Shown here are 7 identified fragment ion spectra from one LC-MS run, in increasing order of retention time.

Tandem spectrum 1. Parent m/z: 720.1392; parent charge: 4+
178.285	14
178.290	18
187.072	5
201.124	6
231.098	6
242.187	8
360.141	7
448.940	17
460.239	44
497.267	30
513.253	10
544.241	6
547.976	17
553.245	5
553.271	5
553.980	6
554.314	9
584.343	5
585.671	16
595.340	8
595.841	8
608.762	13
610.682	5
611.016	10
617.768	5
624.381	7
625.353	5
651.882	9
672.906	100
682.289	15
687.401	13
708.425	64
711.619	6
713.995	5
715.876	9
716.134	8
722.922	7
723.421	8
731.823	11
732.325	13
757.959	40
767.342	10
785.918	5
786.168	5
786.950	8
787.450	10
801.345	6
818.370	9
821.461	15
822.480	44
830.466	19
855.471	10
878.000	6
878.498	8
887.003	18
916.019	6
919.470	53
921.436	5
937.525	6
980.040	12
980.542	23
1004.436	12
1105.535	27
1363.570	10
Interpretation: GHIINKGEAIGVIAAQSIGEPGTQLTM[Oxidation]R [0.90]
Calculated monoisotopic mass: 2876.5178 Da
Share of listed intensity explained: 38%
Order not fixed by the main ion series: G1-V12, P21-R28
Ion assignments: [(919.470, "y8"), (460.239, "y8^2"), (1105.535, "y10"), (980.542, "b20^2 isotope"), (830.466, "b17^2"), (887.003, "b18^2"), (821.461, "b17-18^2"), (687.401, "b14^2"), (980.040, "b20^2"), (611.016, "b19^3 isotope"), (787.450, "b16^2 isotope"), (855.471, "y8-64"), (554.314, "b17^3 isotope"), (651.882, "b13^2"), (715.876, "prec-17^4"), (723.421, "b15^2 isotope"), (595.841, "b12^2 isotope"), (786.950, "b16^2"), (878.498, "b18-17^2"), (595.340, "b12^2"), (722.922, "b15^2"), (553.980, "b17^3"), (878.000, "b18-18^2"), (610.682, "b19^3"), (553.271, "y10^2")]
Likely also present: QLAEDNFGETEEVAPPTLRPVPPVSGK [z=4] - y6 584.343, b7 818.370, b9 1004.436, b12 1363.570

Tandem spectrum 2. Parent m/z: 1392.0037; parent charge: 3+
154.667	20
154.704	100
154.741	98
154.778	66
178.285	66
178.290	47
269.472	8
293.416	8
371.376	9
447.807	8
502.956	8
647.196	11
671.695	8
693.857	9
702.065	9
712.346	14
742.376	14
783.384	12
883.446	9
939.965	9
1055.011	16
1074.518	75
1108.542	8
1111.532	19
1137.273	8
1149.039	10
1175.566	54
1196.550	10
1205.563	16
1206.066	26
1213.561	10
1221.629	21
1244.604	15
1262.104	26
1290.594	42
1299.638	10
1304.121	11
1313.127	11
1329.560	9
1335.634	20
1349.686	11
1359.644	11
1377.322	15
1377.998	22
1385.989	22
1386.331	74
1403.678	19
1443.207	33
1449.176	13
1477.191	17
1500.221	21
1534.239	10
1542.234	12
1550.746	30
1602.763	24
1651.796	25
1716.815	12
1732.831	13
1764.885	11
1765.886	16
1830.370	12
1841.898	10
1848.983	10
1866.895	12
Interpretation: VASGEAGGITQHIGAYHVETENGMITFLDTPGHAAFTSMR [0.90]
Calculated monoisotopic mass: 4172.9684 Da
Share of listed intensity explained: 46%
Order not fixed by the main ion series: V1-A6, G7-I9, T10-H12, G14-A15, Y16-V18, T20-N22, G23-M24, P31-H33, A35-R40
Ion assignments: [(1074.518, "y10"), (1386.331, "prec-17^3"), (1175.566, "y11"), (1290.594, "y12"), (1550.746, "y14"), (1262.104, "b25^2"), (1206.066, "b24^2 isotope"), (1651.796, "y15"), (1385.989, "prec-18^3"), (1221.629, "b13"), (1500.221, "b29^2"), (1403.678, "y13"), (1111.532, "b22^2"), (1477.191, "y27^2"), (1205.563, "b24^2"), (1765.886, "y16 isotope"), (712.346, "y6"), (742.376, "b9"), (1830.370, "y34^2"), (1542.234, "b30-17^2"), (1716.815, "y31^2"), (783.384, "y7"), (1349.686, "b15"), (1304.121, "b26-17^2"), (1764.885, "y16"), (1213.561, "y22^2"), (1149.039, "y21^2"), (1196.550, "b24-18^2"), (1108.542, "b12")]

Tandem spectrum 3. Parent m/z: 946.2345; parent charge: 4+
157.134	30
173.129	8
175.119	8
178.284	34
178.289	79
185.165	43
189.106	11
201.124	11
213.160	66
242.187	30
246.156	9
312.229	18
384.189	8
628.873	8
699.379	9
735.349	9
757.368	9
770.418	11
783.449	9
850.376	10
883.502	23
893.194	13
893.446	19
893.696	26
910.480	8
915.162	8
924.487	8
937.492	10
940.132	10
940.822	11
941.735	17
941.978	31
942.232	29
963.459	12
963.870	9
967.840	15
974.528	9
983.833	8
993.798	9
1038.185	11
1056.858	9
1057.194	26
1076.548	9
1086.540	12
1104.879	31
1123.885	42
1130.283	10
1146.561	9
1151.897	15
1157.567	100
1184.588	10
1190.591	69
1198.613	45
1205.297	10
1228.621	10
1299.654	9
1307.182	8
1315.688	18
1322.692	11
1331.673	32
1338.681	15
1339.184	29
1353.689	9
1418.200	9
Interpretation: VLVTGGSGYIGSHTC[Carbamidomethyl]VQLLQNGHDVIILDNLC[Carbamidomethyl]NSK [0.90]
Calculated monoisotopic mass: 3780.8927 Da
Share of listed intensity explained: 48%
Order not fixed by the main ion series: V1-L2, G6-S7, G8-I10, G11-I26, N30-K35
Ion assignments: [(1157.567, "y32^3"), (1190.591, "y33^3"), (213.160, "b2"), (185.165, "a2"), (1123.885, "y31^3"), (941.978, "prec-17^4"), (1104.879, "y30^3"), (942.232, "prec-17^4 isotope"), (893.696, "y33^4 2nd isotope"), (1057.194, "y28^3 isotope"), (893.446, "y33^4 isotope"), (312.229, "b3"), (941.735, "prec-18^4"), (893.194, "y33^4"), (963.459, "y8"), (850.376, "y7"), (1076.548, "y9"), (735.349, "y6"), (1056.858, "y28^3"), (1418.200, "y25^2"), (1353.689, "b26^2")]

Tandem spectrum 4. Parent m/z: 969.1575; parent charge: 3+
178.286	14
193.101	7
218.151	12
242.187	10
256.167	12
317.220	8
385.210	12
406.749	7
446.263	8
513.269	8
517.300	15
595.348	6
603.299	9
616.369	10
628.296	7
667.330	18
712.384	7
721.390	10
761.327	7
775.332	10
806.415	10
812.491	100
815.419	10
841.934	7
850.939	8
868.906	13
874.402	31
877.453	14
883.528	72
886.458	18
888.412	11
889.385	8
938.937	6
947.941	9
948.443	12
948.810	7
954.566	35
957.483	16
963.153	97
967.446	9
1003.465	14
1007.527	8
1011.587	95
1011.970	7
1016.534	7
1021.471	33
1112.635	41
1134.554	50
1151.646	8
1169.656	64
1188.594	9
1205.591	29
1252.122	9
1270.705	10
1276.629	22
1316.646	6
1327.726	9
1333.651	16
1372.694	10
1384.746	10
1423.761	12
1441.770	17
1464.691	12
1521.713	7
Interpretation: AALEGADM[Oxidation]VFIAAGMGGGTGTGAAPVVAEVAK [0.99]
Calculated monoisotopic mass: 2904.4361 Da
Share of listed intensity explained: 86%
Order not fixed by the main ion series: A1-L3, G5-A6, P25-V26, A31-K32
Ion assignments: [(812.491, "y8"), (963.153, "prec-18^3"), (1011.587, "y11"), (883.528, "y9"), (1169.656, "y13"), (1134.554, "b11"), (1112.635, "y12"), (954.566, "y10"), (1021.471, "b10"), (874.402, "b9"), (1205.591, "b12"), (1276.629, "b13"), (886.458, "y21^2"), (1441.770, "y17"), (1333.651, "b14"), (517.300, "y5"), (1003.465, "b10-18"), (877.453, "y21-18^2"), (256.167, "b3"), (1423.761, "y17-18"), (1464.691, "b15"), (218.151, "y2"), (385.210, "b4"), (1270.705, "y14"), (806.415, "y19-18^2"), (815.419, "y19^2"), (616.369, "y6"), (1384.746, "y16"), (721.390, "y17^2"), (775.332, "b8"), (1188.594, "y26-17^2"), (1252.122, "y28-18^2"), (1327.726, "y15"), (446.263, "y4"), (1151.646, "y13-18"), (513.269, "b6"), (317.220, "y3"), (850.939, "y20^2"), (1007.527, "y23-18^2"), (406.749, "y8^2"), (1016.534, "y23^2"), (1521.713, "b16"), (841.934, "y20-18^2"), (712.384, "y17-18^2"), (628.296, "b7"), (1316.646, "y29-18^2"), (595.348, "int. PVVAEV")]

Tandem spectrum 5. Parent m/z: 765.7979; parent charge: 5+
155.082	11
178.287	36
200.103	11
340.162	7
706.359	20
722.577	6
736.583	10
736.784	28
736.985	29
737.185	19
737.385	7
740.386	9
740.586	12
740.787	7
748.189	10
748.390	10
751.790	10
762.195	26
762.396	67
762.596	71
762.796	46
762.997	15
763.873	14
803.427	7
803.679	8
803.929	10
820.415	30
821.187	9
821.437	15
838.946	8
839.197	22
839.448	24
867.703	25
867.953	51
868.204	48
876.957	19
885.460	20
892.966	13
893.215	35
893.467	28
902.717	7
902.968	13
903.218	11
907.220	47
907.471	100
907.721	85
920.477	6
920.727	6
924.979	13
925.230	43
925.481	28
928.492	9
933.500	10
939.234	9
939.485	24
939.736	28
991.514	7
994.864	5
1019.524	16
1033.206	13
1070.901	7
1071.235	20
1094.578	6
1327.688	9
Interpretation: AGAGTDAAIDSLKPYLDKGDIIIDGGNTFFQDTIRR [0.90]
Calculated monoisotopic mass: 3823.9381 Da
Share of listed intensity explained: 38%
Order not fixed by the main ion series: A1-A3, G4-A7, S11-K13, P14-K18, G19-D20, G25-R36
Ion assignments: [(762.596, "prec-17^5 isotope"), (762.396, "prec-17^5"), (867.953, "y15-18^2"), (762.796, "prec-17^5 2nd isotope"), (820.415, "y14^2"), (925.481, "y16-17^2 isotope"), (762.195, "prec-18^5"), (1071.235, "y28^3 isotope"), (885.460, "y23^3"), (706.359, "y12^2"), (876.957, "y15^2"), (1019.524, "y18^2"), (762.997, "prec-17^5 3rd isotope"), (763.873, "y13^2"), (924.979, "y16-17^2"), (1033.206, "y27^3"), (200.103, "b3"), (933.500, "y16^2"), (1327.688, "y23^2"), (1070.901, "y28^3"), (340.162, "b5-18"), (1094.578, "y29^3"), (994.864, "y26^3")]

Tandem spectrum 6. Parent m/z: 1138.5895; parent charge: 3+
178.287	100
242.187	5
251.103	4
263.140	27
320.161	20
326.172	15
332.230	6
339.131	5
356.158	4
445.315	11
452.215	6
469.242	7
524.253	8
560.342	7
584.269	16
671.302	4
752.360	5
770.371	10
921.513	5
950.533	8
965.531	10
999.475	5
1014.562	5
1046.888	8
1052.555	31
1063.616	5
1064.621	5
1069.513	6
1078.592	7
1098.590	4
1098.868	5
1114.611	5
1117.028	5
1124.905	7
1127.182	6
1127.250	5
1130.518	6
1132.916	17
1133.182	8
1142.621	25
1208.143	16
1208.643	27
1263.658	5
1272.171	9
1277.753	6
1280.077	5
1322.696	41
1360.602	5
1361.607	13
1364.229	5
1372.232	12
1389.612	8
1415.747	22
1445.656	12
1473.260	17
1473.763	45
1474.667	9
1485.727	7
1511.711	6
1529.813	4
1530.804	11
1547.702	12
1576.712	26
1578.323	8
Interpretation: SGNPLDSVTQMGAQVSHGQLETILNYIDIGKK [0.99]
Calculated monoisotopic mass: 3412.7297 Da
Share of listed intensity explained: 55%
Order not fixed by the main ion series: S1-N3, G12-A13, V15-S16, H17-E21, T22-I23, N25-I27, G30-K32
Ion assignments: [(1473.763, "y27^2 isotope"), (1322.696, "y24^2"), (1052.555, "y29^3"), (1208.643, "y22^2 isotope"), (1142.621, "y21^2"), (1415.747, "y26^2"), (1132.916, "prec-17^3"), (1473.260, "y27^2"), (584.269, "b6"), (1208.143, "y22^2"), (326.172, "int. PLD"), (1372.232, "y25^2"), (445.315, "y4"), (770.371, "b8"), (1272.171, "y23^2"), (950.533, "y8"), (1578.323, "y29^2"), (1078.592, "y19^2"), (560.342, "y5"), (469.242, "b5"), (1130.518, "b11"), (452.215, "b5-17"), (332.230, "y3"), (1277.753, "y11"), (921.513, "y16^2"), (1064.621, "y9 isotope"), (1014.562, "y18^2"), (1063.616, "y9"), (339.131, "b4-17"), (1263.658, "y23-17^2"), (999.475, "b10"), (752.360, "b8-18"), (356.158, "b4"), (671.302, "b7"), (1529.813, "y28^2")]

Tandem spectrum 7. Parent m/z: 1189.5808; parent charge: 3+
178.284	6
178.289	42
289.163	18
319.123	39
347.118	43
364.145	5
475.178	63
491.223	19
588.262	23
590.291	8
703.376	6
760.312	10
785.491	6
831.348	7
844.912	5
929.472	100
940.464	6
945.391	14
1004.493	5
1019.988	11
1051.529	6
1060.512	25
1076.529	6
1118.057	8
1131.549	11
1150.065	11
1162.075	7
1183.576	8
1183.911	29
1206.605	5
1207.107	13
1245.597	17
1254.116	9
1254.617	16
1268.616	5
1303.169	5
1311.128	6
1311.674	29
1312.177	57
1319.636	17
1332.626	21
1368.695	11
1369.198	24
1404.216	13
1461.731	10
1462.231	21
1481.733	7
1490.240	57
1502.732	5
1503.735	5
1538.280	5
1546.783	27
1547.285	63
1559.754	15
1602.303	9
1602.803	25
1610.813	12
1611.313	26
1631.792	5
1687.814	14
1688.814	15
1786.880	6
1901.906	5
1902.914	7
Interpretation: C[Carbamidomethyl]WQLGDANPILFIHDVGAGGLSNAMPELVSDGGR [0.99]
Calculated monoisotopic mass: 3565.7082 Da
Share of listed intensity explained: 93%
Order not fixed by the main ion series: C1-W2, P9-I10, G17-A18, G20-L21, P26-E27, S30-D31, G32-R34
Ion assignments: [(929.472, "y9"), (475.178, "b3"), (1547.285, "y31^2 isotope"), (1490.240, "y30^2"), (1312.177, "y26^2 isotope"), (347.118, "b2"), (319.123, "a2"), (1311.674, "y26^2"), (1183.911, "prec-17^3"), (1546.783, "y31^2"), (1611.313, "y32^2 isotope"), (1060.512, "y10"), (1602.803, "y32-17^2 isotope"), (1369.198, "y27^2 isotope"), (588.262, "b4"), (1332.626, "y13"), (1462.231, "y29^2 isotope"), (491.223, "y5"), (289.163, "y3"), (1245.597, "y12"), (1319.636, "b25^2"), (1254.617, "b24^2 isotope"), (1688.814, "y18 isotope"), (1559.754, "y16"), (945.391, "b8"), (1687.814, "y18"), (1404.216, "y28^2"), (1207.107, "y24^2 isotope"), (1610.813, "y32^2"), (1150.065, "y23^2"), (1368.695, "y27^2"), (1019.988, "y21^2"), (1131.549, "y11"), (1461.731, "y29^2"), (760.312, "b6"), (1254.116, "b24^2"), (1602.303, "y32-17^2"), (1183.576, "prec-18^3"), (1118.057, "b21^2"), (590.291, "y6"), (1902.914, "y20 isotope"), (831.348, "b7"), (1481.733, "y30-17^2"), (1076.529, "y22^2"), (703.376, "y7"), (1786.880, "y19"), (1311.128, "b25-17^2"), (940.464, "b16^2"), (1303.169, "y26-17^2"), (1503.735, "y15 isotope"), (1004.493, "b18^2"), (1268.616, "b11"), (1538.280, "y31-17^2"), (1206.605, "y24^2"), (1502.732, "y15"), (1901.906, "y20")]

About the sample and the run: The sample was sourced from Escherichia coli. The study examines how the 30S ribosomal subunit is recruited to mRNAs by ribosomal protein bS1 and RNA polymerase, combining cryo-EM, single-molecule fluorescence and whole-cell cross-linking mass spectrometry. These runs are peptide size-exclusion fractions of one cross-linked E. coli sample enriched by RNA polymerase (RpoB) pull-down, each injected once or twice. The sample: fraction: peptide SEC fraction 6. Cleavage enzyme: trypsin. The measurements used Orbitrap Fusion Lumos as the mass spectrometer and HCD for fragmentation.